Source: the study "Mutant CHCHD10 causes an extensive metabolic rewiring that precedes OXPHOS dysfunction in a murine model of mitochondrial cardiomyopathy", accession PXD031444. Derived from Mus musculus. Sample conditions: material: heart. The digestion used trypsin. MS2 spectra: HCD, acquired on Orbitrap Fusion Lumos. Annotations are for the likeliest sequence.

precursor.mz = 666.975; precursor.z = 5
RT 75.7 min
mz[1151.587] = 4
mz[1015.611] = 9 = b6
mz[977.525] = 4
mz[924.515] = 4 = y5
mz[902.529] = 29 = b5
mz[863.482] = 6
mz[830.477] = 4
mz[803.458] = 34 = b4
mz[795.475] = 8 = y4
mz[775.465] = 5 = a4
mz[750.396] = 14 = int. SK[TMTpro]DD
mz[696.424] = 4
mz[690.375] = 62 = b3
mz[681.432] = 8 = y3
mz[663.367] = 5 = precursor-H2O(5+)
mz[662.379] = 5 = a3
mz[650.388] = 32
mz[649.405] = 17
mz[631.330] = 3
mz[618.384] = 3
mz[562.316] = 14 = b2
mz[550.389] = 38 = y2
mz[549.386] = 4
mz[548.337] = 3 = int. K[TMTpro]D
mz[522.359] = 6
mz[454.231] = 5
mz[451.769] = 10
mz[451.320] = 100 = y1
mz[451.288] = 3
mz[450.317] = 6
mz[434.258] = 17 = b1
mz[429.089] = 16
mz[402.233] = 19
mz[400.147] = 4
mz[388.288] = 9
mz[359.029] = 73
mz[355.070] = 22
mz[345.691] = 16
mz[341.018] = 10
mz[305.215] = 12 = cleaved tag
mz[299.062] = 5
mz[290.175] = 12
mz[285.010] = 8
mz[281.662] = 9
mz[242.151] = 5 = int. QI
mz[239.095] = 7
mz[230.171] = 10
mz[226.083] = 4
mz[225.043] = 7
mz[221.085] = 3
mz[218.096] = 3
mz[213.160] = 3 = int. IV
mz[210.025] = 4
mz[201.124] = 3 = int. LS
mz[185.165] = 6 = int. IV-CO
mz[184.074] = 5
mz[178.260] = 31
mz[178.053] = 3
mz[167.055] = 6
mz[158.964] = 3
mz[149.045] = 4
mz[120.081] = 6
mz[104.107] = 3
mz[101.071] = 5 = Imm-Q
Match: [TMTpro]-EQQIVIQSSGGLSK[TMTpro]DDIENMVK[TMTpro] (confidence 0.99)
Explained intensity: 49%; Backbone bonds with an ion: 11 of 21; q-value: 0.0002; Measured neutral mass: 3329.839 Da